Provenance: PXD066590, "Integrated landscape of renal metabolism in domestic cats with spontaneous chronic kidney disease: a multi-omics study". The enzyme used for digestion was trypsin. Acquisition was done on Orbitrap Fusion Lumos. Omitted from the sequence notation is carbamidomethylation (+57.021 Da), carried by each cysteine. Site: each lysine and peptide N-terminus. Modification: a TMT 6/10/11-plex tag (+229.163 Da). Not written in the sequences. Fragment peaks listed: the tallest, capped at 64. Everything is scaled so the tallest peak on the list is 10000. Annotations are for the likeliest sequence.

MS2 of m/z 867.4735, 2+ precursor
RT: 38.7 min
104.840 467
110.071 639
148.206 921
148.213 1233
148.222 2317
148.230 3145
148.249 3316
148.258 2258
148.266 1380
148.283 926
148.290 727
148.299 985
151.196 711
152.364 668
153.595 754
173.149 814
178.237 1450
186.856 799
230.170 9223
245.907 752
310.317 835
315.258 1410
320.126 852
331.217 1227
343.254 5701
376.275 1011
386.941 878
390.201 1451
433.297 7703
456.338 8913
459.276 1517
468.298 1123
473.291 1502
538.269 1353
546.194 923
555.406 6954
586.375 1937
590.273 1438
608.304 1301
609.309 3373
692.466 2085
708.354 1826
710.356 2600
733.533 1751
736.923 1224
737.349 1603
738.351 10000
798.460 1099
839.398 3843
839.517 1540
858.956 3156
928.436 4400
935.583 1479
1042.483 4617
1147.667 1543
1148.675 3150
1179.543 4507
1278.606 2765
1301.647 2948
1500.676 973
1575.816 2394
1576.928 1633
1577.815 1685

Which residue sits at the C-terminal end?
K, that is, lysine.

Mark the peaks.
y1: 376.275
y2: 433.297
y4: 708.354
y6: 928.436
y7: 1042.483
y8: 1179.543
y8++: 590.273
y9: 1278.606
b1: 343.254
b2: 456.338
b3: 555.406
b4: 692.466
b9: 1301.647
a1: 315.258
prec-NH3++: 858.956
immonium H: 110.071
whole tag: 230.170

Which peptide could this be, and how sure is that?
1. LIVHNGYCDGK	0.99